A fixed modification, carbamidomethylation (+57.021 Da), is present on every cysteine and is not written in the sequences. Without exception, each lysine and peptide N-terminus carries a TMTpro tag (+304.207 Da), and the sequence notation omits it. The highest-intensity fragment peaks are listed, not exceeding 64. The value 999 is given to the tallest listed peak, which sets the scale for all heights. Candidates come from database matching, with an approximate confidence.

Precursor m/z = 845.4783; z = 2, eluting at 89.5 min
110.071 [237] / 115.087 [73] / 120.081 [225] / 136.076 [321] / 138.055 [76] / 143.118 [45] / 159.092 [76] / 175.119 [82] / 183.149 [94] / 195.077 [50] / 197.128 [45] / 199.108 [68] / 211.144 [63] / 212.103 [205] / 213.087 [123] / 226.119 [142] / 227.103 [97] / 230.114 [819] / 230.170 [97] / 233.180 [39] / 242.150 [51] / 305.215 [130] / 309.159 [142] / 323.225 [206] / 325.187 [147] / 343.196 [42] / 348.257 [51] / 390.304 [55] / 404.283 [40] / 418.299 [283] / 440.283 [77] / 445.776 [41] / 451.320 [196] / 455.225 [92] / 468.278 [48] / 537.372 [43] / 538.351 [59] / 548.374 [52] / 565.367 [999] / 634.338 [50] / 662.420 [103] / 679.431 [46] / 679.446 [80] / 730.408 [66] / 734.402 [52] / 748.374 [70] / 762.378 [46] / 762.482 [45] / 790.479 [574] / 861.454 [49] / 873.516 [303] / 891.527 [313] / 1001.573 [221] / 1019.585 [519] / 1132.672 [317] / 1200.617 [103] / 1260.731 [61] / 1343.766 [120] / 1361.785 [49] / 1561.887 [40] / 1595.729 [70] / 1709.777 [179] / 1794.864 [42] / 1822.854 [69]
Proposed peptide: LFPQTQIQTVPN
Certainty: near certain, 99%
Alternative assignments: none in contention
Molecular formula: C71[13C]7H125N17[15N]2O22; Precursor error: -0.1 ppm; Share of listed intensity explained: 65%; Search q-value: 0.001; Precursor neutral mass: 1688.942 Da; Stretches of unproven order: P11-N12
Annotated peaks:
120.08  imm F
197.13  int VP
212.10  y2-18
213.09  y2-17
226.12  int PQ
230.11  y2
242.15  int QI
305.22  tag ion
325.19  int TQI-18
343.20  int TQI
390.30  a1
418.30  b1
455.23  int PQTQ
537.37  a2
565.37  b2
662.42  b3
762.48  a4
790.48  b4
873.52  b5-18
891.53  b5
1001.57  b6-18
1019.59  b6
1132.67  b7
1260.73  b8
1343.77  b9-18
1361.79  b9

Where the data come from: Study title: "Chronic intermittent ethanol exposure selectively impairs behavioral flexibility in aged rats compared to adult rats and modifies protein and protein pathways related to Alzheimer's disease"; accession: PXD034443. Sample organism: Rattus norvegicus. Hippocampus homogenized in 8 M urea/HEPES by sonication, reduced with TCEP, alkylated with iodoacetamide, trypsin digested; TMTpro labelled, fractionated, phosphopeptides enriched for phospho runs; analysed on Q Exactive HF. Recorded for this sample: material: hippocampus; time: young adult (8 weeks old at start); tmt mix: ethanol gavage and water gavage rats; fraction: 12. Peptides were produced with trypsin as the protease. The instrument in this experiment was Q Exactive HF.